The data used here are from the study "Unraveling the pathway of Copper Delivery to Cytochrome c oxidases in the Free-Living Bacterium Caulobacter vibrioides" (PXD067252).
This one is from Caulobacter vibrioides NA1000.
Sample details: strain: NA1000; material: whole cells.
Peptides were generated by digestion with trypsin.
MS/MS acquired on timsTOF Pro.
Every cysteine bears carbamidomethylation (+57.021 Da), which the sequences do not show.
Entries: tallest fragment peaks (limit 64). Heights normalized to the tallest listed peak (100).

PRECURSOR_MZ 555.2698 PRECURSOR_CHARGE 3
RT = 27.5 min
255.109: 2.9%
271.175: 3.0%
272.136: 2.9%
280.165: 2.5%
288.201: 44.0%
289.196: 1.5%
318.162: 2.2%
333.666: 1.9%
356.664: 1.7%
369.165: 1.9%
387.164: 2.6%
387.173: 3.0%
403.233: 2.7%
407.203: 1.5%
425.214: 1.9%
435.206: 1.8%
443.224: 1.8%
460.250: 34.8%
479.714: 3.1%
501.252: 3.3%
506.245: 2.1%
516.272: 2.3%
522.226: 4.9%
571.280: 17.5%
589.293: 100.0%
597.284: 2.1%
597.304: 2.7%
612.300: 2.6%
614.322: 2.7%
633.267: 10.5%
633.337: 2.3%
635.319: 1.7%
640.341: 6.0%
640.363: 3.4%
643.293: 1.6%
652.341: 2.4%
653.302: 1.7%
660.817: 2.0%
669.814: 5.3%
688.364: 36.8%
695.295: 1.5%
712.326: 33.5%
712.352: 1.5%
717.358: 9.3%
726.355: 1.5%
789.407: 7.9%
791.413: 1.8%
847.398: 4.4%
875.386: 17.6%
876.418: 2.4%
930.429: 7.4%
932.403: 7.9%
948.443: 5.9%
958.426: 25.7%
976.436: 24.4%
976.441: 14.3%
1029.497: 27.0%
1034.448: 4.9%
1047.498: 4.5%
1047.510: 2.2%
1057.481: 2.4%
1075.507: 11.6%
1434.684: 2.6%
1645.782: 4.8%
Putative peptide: [Glu->pyro-Glu]-ETIDRDYTVEGDLR
Assignment confidence: 0.70
Marked peaks: y5 at 589.293 | y2 at 288.201 | y6 at 688.364 | y4 at 460.250 | b6 at 712.326 | b8-H2O at 958.426 | b8 at 976.436 | b7 at 875.386 | y5-H2O at 571.280 | b9 at 1075.507 | y12-H2O²⁺ at 717.358 | y7 at 789.407 | a8 at 948.443 | y11²⁺ at 669.814 | b8-H2O²⁺ at 479.714 | y2-NH3 at 271.175 | int DR at 272.136 | y3 at 403.233 | b5 at 597.304 | y10²⁺ at 612.300 | int DRD at 387.164 | y12-NH3 at 1434.684 | b9-H2O at 1057.481 | a9 at 1047.510 | y11-H2O²⁺ at 660.817 | y4-NH3 at 443.224 | b6²⁺ at 356.664 | b6-NH3 at 695.295 | y12²⁺ at 726.355